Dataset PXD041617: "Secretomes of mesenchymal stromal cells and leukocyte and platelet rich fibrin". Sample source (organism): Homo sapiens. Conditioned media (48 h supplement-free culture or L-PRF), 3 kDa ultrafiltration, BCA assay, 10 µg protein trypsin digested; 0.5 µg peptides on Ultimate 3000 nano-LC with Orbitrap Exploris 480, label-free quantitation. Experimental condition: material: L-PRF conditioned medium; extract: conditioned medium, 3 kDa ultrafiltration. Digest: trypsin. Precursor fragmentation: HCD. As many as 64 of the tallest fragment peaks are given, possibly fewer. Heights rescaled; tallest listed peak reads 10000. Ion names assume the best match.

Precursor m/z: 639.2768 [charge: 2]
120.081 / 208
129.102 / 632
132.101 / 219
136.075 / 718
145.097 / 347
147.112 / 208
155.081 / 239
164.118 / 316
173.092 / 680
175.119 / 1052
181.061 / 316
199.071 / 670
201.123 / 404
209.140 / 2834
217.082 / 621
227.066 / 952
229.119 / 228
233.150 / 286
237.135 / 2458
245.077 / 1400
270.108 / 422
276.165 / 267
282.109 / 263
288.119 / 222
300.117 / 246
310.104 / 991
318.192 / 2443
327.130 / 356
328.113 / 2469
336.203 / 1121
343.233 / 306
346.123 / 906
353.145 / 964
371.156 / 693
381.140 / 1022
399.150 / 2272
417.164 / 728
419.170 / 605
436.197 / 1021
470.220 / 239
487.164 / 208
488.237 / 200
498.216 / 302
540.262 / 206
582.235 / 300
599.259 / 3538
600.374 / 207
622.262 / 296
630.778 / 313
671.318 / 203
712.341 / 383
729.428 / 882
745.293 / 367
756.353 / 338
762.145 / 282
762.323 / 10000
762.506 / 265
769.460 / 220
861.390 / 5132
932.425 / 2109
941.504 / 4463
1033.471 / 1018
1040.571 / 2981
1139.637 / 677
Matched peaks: y5 762.323 | y6 861.390 | y4 599.259 | b3-H2O 328.113 | b4-H2O 399.150 | y7 932.425 | b2 245.077 | y1 175.119 | y3 436.197 | y8 1033.471 | b2-H2O 227.066 | b3 346.123 | b4 417.164 | imm Y 136.075 | int. TA 173.092 | a2 217.082 | y3-NH3 419.170 | int. DTA-H2O 270.108 | y5-NH3 745.293 | int. YY 327.130 | int. TA-CO 145.097 | b5-H2O 498.216 | y4-NH3 582.235 | y2 276.165 | int. TA-H2O 155.081 | int. DTA 288.119 | int. YYC(+57.02) 487.164
Interpretation: EDTAVYYC(+57.02)TR, very strong, 99%
Theoretical neutral mass: 1276.5394 Da | Precursor error: -0.3 ppm | Bond coverage: 8 of 9